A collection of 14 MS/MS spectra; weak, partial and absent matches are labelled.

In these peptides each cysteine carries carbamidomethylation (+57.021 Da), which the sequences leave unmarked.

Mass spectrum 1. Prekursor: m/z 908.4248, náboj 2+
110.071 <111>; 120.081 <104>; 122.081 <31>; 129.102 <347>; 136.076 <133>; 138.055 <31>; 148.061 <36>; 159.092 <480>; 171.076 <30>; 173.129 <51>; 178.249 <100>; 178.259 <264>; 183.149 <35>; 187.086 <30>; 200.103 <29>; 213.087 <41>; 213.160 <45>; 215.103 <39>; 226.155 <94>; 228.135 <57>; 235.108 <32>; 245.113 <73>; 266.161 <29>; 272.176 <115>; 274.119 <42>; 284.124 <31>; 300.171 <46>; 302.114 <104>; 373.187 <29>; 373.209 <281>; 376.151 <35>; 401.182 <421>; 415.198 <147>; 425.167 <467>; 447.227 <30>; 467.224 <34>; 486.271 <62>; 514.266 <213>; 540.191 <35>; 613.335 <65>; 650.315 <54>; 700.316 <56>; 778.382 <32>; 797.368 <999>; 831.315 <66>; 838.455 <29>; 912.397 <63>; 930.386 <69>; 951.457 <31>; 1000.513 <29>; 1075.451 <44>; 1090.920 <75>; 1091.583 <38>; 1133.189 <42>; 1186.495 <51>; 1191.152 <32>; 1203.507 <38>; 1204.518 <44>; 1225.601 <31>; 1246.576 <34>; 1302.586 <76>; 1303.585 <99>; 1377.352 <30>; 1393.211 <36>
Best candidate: VDWIVQYDPPDDPKE
Assignment confidence: high
Modifications: none
Bond coverage: 10 of 14
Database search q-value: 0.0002
Precursor neutral mass: 1814.835 Da
Order taken from the database: V1-D2, P10-D12, P13-K14
Marked peaks:
Y immonium 136.076
y1 148.061
W immonium 159.092
internal DP 213.087
internal IV 213.160
b2 215.103
internal PK 226.155
internal VQ 228.135
internal WI-CO 272.176
internal DW-CO 274.119
internal WI 300.171
internal DW 302.114
a3 373.187
y3 373.209
internal YDP 376.151
b3 401.182
internal DWI 415.198
internal DPPD 425.167
a4 486.271
b4 514.266
b5 613.335
internal PPDDPK 650.315
y6 700.316
y7 797.368
y8 912.397
y9 1075.451
y10-NH3 1186.495
y10 1203.507
y10 M+1 1204.518
y11 1302.586
y11 M+1 1303.585

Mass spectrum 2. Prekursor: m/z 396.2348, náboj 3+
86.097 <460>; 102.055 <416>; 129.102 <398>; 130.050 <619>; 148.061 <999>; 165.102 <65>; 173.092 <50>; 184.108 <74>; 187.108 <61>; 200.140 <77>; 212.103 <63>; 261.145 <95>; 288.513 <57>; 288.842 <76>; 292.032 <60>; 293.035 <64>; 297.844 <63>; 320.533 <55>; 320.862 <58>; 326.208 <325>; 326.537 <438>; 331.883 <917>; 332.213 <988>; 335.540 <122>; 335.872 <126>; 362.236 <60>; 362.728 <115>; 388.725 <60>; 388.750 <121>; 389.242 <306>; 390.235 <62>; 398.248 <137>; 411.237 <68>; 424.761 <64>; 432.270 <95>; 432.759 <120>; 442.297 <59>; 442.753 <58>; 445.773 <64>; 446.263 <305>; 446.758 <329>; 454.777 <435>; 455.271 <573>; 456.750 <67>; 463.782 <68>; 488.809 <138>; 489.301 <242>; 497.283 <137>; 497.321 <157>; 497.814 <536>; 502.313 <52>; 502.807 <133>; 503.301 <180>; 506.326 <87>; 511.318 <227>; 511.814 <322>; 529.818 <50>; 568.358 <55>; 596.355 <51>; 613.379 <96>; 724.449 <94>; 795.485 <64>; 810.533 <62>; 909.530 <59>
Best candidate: QTKRVKANLE
Assignment confidence: fairly high
Modifications: none
Bond coverage: 4 of 9
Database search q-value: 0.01
Precursor neutral mass: 1185.683 Da
Order taken from the database: T2-V5, K6-N8
Marked peaks:
L/I immonium 86.097
E immonium 102.055
y1-H2O 130.050
y1 148.061
b2-H2O 212.103
y2 261.145
b6-H2O++ 362.236
b6-NH3++ 362.728
parent-H2O+++ 390.235
b7-NH3++ 398.248
b8-H2O++ 454.777
b8-NH3++ 455.271
b8++ 463.782
b4-NH3 497.283
b9-H2O++ 511.318
b9-NH3++ 511.814
y9++ 529.818
b5-NH3 596.355
b5 613.379
b6-NH3 724.449
b7-NH3 795.485
b8-NH3 909.530

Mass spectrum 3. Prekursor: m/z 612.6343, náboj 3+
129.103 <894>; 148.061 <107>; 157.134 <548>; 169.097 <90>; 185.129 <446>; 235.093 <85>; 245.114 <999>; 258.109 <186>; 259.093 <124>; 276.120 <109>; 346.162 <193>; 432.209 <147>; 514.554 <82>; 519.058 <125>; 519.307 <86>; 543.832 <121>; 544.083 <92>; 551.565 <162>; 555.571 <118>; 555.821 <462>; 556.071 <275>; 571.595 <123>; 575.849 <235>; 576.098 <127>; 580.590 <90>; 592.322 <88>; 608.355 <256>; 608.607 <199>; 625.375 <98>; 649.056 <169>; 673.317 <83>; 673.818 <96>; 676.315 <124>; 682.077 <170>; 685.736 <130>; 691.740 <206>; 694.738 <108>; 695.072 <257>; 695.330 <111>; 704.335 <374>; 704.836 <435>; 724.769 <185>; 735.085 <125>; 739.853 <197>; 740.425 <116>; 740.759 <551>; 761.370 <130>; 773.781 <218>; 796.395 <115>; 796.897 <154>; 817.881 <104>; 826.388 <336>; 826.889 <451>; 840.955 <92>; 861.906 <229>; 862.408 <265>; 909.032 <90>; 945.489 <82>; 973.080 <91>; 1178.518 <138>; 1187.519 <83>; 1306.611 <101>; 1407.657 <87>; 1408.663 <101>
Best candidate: IASGFRQGGASQSDKTPE
Assignment confidence: fairly high
Modifications: none
Bond coverage: 7 of 17
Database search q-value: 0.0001
Precursor neutral mass: 1834.881 Da
Order taken from the database: S3-A10, S11-Q12, S13-K15
Marked peaks:
y1 148.061
a2 157.134
b2 185.129
y2 245.114
y3 346.162
internal SDKT 432.209
b14-NH3++ 673.317
b14-NH3++ M+1 673.818
y6 676.315
b16++ 796.395
b16++ M+1 796.897
y16-NH3++ 817.881
y16++ 826.388
y16++ M+1 826.889
y17++ 861.906
y17++ M+1 862.408
b10 945.489
y12-NH3 1187.519

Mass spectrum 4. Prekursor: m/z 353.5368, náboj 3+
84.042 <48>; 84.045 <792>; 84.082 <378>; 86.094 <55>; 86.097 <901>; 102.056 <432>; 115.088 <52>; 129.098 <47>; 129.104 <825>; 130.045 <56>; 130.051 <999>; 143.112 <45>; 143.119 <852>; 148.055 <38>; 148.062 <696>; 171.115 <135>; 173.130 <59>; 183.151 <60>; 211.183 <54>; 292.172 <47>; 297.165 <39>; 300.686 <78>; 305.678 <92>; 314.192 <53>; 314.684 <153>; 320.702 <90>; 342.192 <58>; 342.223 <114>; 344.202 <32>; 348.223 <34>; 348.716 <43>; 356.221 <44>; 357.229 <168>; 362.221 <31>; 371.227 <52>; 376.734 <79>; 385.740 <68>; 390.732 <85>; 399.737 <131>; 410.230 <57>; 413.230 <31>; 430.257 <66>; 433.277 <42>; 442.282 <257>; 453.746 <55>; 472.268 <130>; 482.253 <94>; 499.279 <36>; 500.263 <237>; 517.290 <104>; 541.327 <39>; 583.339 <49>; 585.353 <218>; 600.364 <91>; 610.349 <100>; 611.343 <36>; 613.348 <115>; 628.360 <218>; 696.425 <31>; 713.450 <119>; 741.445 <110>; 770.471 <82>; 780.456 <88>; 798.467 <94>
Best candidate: GLKGQRASLE
Assignment confidence: high
Modifications: none
Bond coverage: 5 of 9
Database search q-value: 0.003
Precursor neutral mass: 1057.589 Da
Order taken from the database: G1-L2, K3-R6
Marked peaks:
E-H2O immonium 84.045
K-NH3 immonium 84.082
L/I immonium 86.097
E immonium 102.056
y1-H2O 130.051
a2 143.119
y1 148.062
b2 171.115
b6++ 320.702
internal GQR 342.192
b7++ 356.221
b8-H2O++ 390.732
b8++ 399.737
internal GQRA 413.230
a8 770.471
b8-H2O 780.456
b8 798.467

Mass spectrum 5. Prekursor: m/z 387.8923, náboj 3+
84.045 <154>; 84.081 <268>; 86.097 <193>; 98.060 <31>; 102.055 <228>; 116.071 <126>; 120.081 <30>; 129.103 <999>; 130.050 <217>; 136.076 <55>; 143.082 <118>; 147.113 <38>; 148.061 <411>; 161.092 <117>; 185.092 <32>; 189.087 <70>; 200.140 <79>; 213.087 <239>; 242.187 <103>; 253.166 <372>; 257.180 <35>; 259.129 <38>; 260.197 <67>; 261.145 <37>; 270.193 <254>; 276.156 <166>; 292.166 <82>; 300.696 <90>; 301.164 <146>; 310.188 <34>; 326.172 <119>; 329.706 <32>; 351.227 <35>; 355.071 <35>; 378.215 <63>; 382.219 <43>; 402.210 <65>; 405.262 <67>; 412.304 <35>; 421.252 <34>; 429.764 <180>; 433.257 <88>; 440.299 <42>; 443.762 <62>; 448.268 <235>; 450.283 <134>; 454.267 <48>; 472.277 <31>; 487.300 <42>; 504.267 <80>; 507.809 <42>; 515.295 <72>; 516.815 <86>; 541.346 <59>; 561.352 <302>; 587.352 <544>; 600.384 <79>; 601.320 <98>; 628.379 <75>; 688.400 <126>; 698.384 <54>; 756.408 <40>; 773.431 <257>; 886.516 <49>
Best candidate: LRYKPDLKE
Assignment confidence: high
Modifications: none
Bond coverage: 7 of 8
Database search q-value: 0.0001
Precursor neutral mass: 1160.655 Da
Order taken from the database: L1-R2
Marked peaks:
E-H2O immonium 84.045
K-NH3 immonium 84.081
L/I immonium 86.097
E immonium 102.055
y1-H2O 130.050
Y immonium 136.076
y1 148.061
b2-NH3 253.166
y2-NH3 259.129
b2 270.193
y2 276.156
y5++ 301.164
internal PDL 326.172
b5++ 329.706
b6-H2O++ 378.215
parent-NH3+++ 382.219
a3 405.262
b3 433.257
b7++ 443.762
internal RYK 448.268
internal KPDL 454.267
y4 504.267
b8++ 507.809
b4 561.352
y5 601.320
b6-NH3 756.408
b6 773.431
b7 886.516

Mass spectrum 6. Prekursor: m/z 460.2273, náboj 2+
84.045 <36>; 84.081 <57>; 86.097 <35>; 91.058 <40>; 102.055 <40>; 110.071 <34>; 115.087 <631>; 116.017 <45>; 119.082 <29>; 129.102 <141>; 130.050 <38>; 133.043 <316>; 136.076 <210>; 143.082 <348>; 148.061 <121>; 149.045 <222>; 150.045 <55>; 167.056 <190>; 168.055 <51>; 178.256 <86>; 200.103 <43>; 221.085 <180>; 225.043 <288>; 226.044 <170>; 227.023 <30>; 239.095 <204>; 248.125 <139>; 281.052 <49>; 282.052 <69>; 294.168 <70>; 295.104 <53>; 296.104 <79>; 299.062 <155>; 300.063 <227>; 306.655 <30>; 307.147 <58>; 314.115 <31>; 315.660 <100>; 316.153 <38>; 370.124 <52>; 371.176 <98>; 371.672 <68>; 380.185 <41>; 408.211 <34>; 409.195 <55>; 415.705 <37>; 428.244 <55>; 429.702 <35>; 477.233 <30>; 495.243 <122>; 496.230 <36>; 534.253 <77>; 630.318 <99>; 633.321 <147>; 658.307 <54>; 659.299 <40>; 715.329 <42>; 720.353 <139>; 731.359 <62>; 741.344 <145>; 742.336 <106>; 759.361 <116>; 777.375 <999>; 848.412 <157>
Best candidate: AAGSVRTEE
Assignment confidence: high
Modifications: none
Bond coverage: 6 of 8
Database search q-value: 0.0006
Precursor neutral mass: 918.440 Da
Order taken from the database: R6-E8
Marked peaks:
E-H2O immonium 84.045
E immonium 102.055
a2 115.087
y1-H2O 130.050
b2 143.082
y1 148.061
b3 200.103
y7-H2O++ 380.185
y8-H2O++ 415.705
y4 534.253
y5 633.321
y6 720.353
y7-H2O 759.361
y7 777.375
y8 848.412

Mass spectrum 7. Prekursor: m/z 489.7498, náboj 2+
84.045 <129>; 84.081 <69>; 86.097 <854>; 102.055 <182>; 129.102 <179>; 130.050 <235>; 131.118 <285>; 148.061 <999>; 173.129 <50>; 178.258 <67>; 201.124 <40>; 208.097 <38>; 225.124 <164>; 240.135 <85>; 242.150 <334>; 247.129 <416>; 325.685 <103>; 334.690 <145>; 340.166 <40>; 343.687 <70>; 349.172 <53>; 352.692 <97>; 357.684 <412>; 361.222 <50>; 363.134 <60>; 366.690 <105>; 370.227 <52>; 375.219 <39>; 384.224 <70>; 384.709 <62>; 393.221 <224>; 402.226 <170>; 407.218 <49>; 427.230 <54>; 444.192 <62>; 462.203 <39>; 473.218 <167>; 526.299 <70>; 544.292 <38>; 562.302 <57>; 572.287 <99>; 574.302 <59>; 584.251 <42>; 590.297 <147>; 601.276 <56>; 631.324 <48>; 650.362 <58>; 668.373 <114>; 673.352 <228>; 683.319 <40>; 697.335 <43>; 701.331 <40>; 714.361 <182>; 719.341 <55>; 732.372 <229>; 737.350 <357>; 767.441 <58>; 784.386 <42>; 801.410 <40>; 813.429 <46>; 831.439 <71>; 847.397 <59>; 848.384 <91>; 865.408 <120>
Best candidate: LQKGM[+15.9949]GTVE
Assignment confidence: high
Modifications: oxidation on M5
Bond coverage: 6 of 8
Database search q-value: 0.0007
Precursor neutral mass: 977.485 Da
Order taken from the database: K3-M5
Marked peaks:
E-H2O immonium 84.045
K-NH3 immonium 84.081
L/I immonium 86.097
E immonium 102.055
y1-H2O 130.050
y1 148.061
internal TV-CO 173.129
internal TV 201.124
b2-NH3 225.124
b2 242.150
y2 247.129
b7-H2O++ 357.684
internal GM[+15.9949]GT 363.134
b7++ 366.690
b8-H2O++ 407.218
b5 574.302
b6 631.324
b7-CH4SO 668.373
y7-CH4SO 673.352
b7-H2O 714.361
y7-H2O 719.341
b7 732.372
y7 737.350
b8-CH4SO 767.441
y8-CH4SO 801.410
b8-H2O 813.429
b8 831.439
y8-H2O 847.397
y8-NH3 848.384
y8 865.408

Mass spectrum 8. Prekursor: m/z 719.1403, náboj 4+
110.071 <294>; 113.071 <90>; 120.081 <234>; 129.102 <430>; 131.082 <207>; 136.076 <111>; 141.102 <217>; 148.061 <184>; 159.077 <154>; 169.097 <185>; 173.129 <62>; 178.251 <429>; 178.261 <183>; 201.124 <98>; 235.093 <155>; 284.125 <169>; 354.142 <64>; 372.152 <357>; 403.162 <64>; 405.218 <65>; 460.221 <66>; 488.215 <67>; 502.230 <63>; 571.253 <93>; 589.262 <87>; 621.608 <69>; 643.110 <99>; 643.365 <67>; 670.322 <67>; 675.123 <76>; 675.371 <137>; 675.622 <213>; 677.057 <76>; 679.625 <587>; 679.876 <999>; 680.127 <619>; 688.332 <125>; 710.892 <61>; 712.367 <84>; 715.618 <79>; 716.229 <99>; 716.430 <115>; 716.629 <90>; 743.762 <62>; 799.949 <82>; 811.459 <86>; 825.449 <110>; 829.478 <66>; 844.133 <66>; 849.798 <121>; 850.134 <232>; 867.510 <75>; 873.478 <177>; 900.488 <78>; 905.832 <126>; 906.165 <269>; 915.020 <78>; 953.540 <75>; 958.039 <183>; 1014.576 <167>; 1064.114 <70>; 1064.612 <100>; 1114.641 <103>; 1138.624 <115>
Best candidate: GTPADGFTVLSTKSLFLGQKLNLIHSE
Assignment confidence: high
Modifications: none
Bond coverage: 16 of 26
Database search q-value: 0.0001
Precursor neutral mass: 2872.532 Da
Order taken from the database: G1-T2, G6-F7, S11-K13, S14-L17, G18-Q19, N22-I24
Marked peaks:
H immonium 110.071
F immonium 120.081
a2 131.082
y1 148.061
b2 159.077
y2 235.093
internal PAD 284.125
y3-H2O 354.142
y3 372.152
internal PADGF 488.215
internal PADGFT 589.262
y25++++ 679.625
y25++++ M+1 679.876
y25++++ M+2 680.127
y6 712.367
y14++ 799.949
y22+++ 811.459
y7 825.449
y23+++ 849.798
y23+++ M+1 850.134
y24+++ 873.478
y25+++ 905.832
y25+++ M+1 906.165
y8 953.540
y17++ 958.039
y18++ 1014.576
y19++ 1064.114
y19++ M+1 1064.612
y20++ 1114.641
y10 1138.624

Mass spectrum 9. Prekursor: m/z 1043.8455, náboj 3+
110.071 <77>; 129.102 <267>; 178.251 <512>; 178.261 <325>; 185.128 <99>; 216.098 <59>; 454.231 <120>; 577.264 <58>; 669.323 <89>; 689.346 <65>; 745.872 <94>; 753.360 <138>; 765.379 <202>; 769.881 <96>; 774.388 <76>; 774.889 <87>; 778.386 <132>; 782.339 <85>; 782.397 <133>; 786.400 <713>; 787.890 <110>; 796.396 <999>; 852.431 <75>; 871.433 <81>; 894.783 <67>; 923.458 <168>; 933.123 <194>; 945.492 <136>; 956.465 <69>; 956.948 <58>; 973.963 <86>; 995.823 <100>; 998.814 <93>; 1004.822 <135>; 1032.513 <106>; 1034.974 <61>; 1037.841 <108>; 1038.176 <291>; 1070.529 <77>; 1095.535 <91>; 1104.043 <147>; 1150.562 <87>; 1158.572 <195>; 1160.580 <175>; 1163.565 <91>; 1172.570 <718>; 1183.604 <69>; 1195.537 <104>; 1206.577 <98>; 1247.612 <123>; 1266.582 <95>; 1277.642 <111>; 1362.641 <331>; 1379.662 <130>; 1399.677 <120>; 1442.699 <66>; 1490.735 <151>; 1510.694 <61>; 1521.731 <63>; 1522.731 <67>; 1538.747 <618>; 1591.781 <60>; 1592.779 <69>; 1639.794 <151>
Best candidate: IASGFRQGGASQSDKTPEELFHPLGADSQV
Assignment confidence: high
Modifications: none
Bond coverage: 15 of 29
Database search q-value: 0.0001
Precursor neutral mass: 3128.515 Da
Order taken from the database: I1-A2, S3-A10, P17-E19, G25-S28, Q29-V30
Marked peaks:
H immonium 110.071
b2 185.128
internal SQ 216.098
internal PLGAD 454.231
y7 689.346
b15++ 745.872
internal PEELFH 753.360
y14++ 769.881
y8 786.400
b16++ 796.396
y9 923.458
b10 945.492
b19++ 973.963
b11 1032.513
parent-H2O+++ 1037.841
parent-NH3+++ 1038.176
y10 1070.529
b21-NH3++ 1095.535
b21++ 1104.043
b12 1160.580
b22-H2O++ 1163.565
b22++ 1172.570
y11 1183.604
b13 1247.612
b24++ 1277.642
b14 1362.641
b28++ 1442.699
b15 1490.735
y14-NH3 1521.731
y14-NH3 M+1 1522.731
y14 1538.747
b16 1591.781
b16 M+1 1592.779
y15 1639.794

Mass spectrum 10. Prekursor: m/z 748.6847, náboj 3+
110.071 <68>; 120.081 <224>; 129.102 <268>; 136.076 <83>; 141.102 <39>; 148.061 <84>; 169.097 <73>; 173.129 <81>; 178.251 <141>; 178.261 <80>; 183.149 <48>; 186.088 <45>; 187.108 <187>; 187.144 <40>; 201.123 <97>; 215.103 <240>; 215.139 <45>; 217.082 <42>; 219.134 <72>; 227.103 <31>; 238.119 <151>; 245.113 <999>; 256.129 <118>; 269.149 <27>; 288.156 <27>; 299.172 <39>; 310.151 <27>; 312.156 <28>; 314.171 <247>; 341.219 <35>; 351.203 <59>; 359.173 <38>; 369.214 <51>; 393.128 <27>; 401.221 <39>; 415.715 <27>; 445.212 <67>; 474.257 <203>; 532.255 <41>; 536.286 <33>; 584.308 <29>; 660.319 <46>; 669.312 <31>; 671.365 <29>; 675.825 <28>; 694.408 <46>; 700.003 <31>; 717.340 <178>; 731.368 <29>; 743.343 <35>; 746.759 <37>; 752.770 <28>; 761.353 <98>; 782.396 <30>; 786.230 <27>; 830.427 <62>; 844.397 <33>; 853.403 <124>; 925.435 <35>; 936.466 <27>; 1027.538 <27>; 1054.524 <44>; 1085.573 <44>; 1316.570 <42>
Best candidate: [-17.0265]-QMAKDKVSLTCMITDFFPE
Assignment confidence: fairly high
Modifications: cyclisation to pyroglutamate on the N-terminus
Bond coverage: 4 of 18
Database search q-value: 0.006
Precursor neutral mass: 2243.032 Da
Order taken from the database: Q1-T10, C11-D15
Marked peaks:
F immonium 120.081
y1 148.061
y2-H2O 227.103
y2 245.113
internal TCM 393.128
b15++ 853.403
b10 1085.573

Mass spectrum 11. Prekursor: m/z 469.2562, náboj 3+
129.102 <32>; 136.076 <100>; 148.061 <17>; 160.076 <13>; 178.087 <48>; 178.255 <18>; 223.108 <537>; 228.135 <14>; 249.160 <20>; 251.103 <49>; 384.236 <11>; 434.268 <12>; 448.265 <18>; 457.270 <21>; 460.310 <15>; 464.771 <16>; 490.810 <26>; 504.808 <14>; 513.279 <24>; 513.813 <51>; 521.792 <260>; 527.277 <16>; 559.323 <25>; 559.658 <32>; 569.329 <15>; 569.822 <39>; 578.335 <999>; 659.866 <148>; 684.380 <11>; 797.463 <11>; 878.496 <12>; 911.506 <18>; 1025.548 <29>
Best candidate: SYINNLRRQLE
Assignment confidence: high
Modifications: none
Bond coverage: 5 of 10
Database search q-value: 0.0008
Precursor neutral mass: 1404.747 Da
Order taken from the database: N5-L10
Marked peaks:
Y immonium 136.076
y1 148.061
a2 223.108
internal IN 228.135
b2 251.103
internal NLR 384.236
y7++ 464.771
y8-NH3++ 513.279
y8++ 521.792
y9-H2O++ 569.329
y9-NH3++ 569.822
y9++ 578.335
y10++ 659.866
y5-NH3 684.380
y6-NH3 797.463
y7-NH3 911.506
y8-NH3 1025.548

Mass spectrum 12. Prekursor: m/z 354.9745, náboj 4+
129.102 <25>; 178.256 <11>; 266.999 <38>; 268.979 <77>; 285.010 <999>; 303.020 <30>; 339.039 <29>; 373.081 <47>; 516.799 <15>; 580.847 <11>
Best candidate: KKKTSRKQRKE
Assignment confidence: low
Precursor neutral mass: 1415.869 Da
Marked peaks:
b2++ 129.102
y8++ 516.799
y9++ 580.847

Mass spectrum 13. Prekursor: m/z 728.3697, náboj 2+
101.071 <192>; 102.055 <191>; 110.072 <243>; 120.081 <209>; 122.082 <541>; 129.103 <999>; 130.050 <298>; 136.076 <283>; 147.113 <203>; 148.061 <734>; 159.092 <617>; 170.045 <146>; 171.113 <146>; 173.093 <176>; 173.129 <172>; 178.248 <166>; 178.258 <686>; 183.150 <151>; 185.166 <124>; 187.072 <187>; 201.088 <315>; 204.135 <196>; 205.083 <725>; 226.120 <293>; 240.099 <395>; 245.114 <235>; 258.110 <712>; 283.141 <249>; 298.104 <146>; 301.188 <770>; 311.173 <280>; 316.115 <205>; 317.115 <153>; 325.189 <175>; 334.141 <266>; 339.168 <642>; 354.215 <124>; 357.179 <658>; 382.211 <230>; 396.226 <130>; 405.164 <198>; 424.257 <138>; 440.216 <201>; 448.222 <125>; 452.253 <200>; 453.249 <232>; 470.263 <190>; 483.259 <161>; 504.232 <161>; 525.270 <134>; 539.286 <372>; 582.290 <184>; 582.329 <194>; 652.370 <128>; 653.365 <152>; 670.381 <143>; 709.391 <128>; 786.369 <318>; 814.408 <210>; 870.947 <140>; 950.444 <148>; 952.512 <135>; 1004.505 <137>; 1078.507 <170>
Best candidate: EQVISLGPQVAEGE
Assignment confidence: high
Modifications: none
Bond coverage: 8 of 13
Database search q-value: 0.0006
Precursor neutral mass: 1454.725 Da
Order taken from the database: E1-Q2, S5-L6, G7-Q9, A11-E12
Marked peaks:
Q immonium 101.071
a1 102.055
y1-H2O 130.050
y1 148.061
y2-H2O 187.072
y2 205.083
b2-H2O 240.099
b2 258.110
internal GPQ 283.141
y3-H2O 316.115
internal PQV 325.189
b3-H2O 339.168
b3 357.179
internal GPQV 382.211
internal LGPQ 396.226
y4 405.164
b4-H2O 452.253
b4 470.263
y5 504.232
internal PQVAE 525.270
b5-H2O 539.286
internal PQVAEG 582.290
b6-H2O 652.370
b6 670.381
b7-H2O 709.391
y8 786.369
b9 952.512

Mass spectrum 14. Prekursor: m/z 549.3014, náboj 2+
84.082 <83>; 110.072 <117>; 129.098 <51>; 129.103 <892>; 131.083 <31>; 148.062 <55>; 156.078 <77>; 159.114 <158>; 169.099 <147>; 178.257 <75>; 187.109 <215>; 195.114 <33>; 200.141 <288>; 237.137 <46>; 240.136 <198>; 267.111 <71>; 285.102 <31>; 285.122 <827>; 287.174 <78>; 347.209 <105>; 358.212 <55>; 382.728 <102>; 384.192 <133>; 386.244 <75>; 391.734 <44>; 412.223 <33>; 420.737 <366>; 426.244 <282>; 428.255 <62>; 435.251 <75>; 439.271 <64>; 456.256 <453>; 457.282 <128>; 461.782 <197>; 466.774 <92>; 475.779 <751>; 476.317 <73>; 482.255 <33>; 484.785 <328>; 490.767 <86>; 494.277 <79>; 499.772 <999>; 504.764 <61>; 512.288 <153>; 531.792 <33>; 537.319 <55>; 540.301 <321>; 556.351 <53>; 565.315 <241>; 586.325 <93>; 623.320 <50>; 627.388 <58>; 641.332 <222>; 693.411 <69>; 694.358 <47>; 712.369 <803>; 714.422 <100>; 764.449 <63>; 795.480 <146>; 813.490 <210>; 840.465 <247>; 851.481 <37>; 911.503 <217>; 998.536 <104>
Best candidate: VSAKAEKVHE
Assignment confidence: high
Modifications: none
Bond coverage: 9 of 9
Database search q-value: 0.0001
Precursor neutral mass: 1096.588 Da
Order taken from the database: none
Marked peaks:
K-NH3 immonium 84.082
H immonium 110.072
y1 148.062
a2 159.114
b2-H2O 169.099
b2 187.109
internal AK 200.141
internal VH 237.137
b3-H2O 240.136
y2-H2O 267.111
y2 285.122
internal SAK 287.174
internal SAKA 358.212
y3 384.192
b4 386.244
y7-NH3++ 412.223
y7++ 420.737
internal AEKV 428.255
b5-H2O 439.271
y8++ 456.256
b5 457.282
b9-H2O++ 466.774
b9++ 475.779
y9-H2O++ 490.767
y4-H2O 494.277
y9++ 499.772
y4 512.288
parent-H2O++ 540.301
b6 586.325
y5-H2O 623.320
y5 641.332
y6-H2O 694.358
y6 712.369
b7 714.422
b8-H2O 795.480
b8 813.490
y7 840.465
y8 911.503
y9 998.536

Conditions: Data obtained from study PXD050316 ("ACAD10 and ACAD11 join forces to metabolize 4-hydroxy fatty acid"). The sample was taken from Homo sapiens. The study examines how ACAD10 and ACAD11 metabolize 4-hydroxy fatty acids and how ACAD10 is internally cleaved during maturation. This dataset contains proteomic analysis of HA-tagged ACAD10 pulled down from HepG2 cells, used to map the internal cleavage site of ACAD10 by searching with trypsin or GluC (semi-specific) digestion settings. HA/SBP-tagged ACAD10 affinity-purified from HepG2 lysate with anti-HA or streptavidin beads; S-Trap digestion with trypsin/LysC; nano-LC reversed-phase C18 gradient; Orbitrap Fusion Lumos DDA with HCD, Orbitrap MS1/MS2; Proteome Discoverer Sequest search. Recorded for this sample: material: cell lysate affinity pull-down; extract: anti-HA pull-down. The enzyme used for digestion was Glu-C. MS2 spectra: HCD, acquired on Orbitrap Fusion Lumos.